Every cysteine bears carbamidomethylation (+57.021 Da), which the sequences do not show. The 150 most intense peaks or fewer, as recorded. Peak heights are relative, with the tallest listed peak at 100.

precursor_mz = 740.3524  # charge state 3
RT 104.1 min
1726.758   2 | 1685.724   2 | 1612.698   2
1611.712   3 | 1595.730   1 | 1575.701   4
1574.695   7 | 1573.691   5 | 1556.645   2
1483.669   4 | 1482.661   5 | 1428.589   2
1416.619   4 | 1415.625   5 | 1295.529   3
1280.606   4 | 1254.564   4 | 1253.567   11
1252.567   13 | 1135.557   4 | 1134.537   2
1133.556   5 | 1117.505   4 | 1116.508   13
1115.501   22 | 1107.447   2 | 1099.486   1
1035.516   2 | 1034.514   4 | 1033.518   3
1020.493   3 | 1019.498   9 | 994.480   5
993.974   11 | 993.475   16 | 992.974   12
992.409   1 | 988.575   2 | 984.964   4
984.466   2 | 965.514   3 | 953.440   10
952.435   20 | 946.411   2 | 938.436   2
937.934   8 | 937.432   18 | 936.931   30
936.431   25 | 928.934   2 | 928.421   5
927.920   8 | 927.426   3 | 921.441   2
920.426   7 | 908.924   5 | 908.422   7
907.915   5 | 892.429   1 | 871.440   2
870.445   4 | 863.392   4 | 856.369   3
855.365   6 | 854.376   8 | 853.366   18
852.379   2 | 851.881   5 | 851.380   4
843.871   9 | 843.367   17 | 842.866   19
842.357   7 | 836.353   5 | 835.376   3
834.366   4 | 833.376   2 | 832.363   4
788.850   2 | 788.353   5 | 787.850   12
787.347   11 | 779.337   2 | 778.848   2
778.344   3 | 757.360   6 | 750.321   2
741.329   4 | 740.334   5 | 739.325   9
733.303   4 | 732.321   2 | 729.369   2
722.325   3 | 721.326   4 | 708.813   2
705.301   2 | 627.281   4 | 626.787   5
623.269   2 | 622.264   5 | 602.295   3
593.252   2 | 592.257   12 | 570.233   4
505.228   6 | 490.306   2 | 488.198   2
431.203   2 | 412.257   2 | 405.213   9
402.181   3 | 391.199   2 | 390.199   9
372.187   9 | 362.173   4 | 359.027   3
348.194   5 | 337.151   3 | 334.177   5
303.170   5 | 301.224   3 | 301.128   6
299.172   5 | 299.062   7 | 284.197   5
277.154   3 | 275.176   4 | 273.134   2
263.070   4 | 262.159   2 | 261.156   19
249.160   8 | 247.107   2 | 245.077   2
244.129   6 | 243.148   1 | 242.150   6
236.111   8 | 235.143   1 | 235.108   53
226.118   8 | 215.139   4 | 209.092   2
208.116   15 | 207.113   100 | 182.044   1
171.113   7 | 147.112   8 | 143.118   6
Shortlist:
1) AYLGLQGTYHYVNFSDENK [0.95]
Theoretical neutral mass: 2218.0331 Da
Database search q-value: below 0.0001
Precursor neutral mass: 2218.035 Da
Order not shown by the fragments: A1-Y2, G7-T8, N13-F14
Fragment matches: 143.118 -> LG-CO internal | 147.112 -> y1 | 171.113 -> LG internal | 207.113 -> a2 | 208.116 -> a2 iso1 | 235.108 -> b2 | 236.111 -> b2 iso1 | 242.150 -> LQ internal | 243.148 -> y2-H2O | 244.129 -> y2-NH3 | 245.077 -> DE internal | 249.160 -> YL-CO internal | 261.156 -> y2 | 262.159 -> y2 iso1 | 273.134 -> YH-CO internal | 277.154 -> YL internal | 284.197 -> LGL internal | 299.172 -> GLQ internal | 301.128 -> YH internal | 334.177 -> YLG internal | 348.194 -> b3 | 372.187 -> y3-H2O | 390.199 -> y3 | 391.199 -> y3 iso1 | 405.213 -> b4 | 412.257 -> LGLQ internal | 488.198 -> y4-NH3 | 505.228 -> y4 | 592.257 -> y5 | 626.787 -> y10++ | 750.321 -> y12-NH3++ | 778.344 -> y13-H2O++ | 778.848 -> y13-H2O++ iso1 | 787.347 -> y13++ | 787.850 -> y13++ iso1 | 788.353 -> y13++ iso2 | 788.850 -> y13++ iso3 | 842.866 -> y14-NH3++ | 843.367 -> y14-NH3++ iso1 | 843.871 -> y14-NH3++ iso2 | 851.380 -> y14++ | 851.881 -> y14++ iso1 | 852.379 -> y14++ iso2 | 853.366 -> y7 | 854.376 -> y7 iso1 | 907.915 -> y15++ | 908.422 -> y15++ iso1 | 908.924 -> y15++ iso2 | 927.426 -> y16-H2O++ | 927.920 -> y16-NH3++ | 928.421 -> y16-NH3++ iso1 | 936.431 -> y16++ | 936.931 -> y16++ iso1 | 937.432 -> y16++ iso2 | 937.934 -> y16++ iso3 | 952.435 -> y8 | 953.440 -> y8 iso1 | 984.466 -> y17-NH3++ | 984.964 -> y17-NH3++ iso1 | 992.974 -> y17++ | 993.475 -> y17++ iso1 | 993.974 -> y17++ iso2 | 994.480 -> y17++ iso3 | 1115.501 -> y9 | 1116.508 -> y9 iso1 | 1117.505 -> y9 iso2 | 1252.567 -> y10 | 1253.567 -> y10 iso1 | 1254.564 -> y10 iso2 | 1415.625 -> y11 | 1416.619 -> y11 iso1 | 1573.691 -> y13 | 1574.695 -> y13 iso1 | 1575.701 -> y13 iso2

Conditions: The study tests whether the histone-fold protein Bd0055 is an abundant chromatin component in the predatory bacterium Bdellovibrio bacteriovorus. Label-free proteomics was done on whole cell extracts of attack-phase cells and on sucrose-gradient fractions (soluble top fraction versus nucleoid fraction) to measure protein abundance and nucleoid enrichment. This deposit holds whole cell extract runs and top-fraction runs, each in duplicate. The sample: organism: Bdellovibrio bacteriovorus; material: cells; extract: whole cell extract; method: Q Exactive, HCD, 120 min gradient. Protease for the digest: trypsin. MS2 fragmentation method: HCD.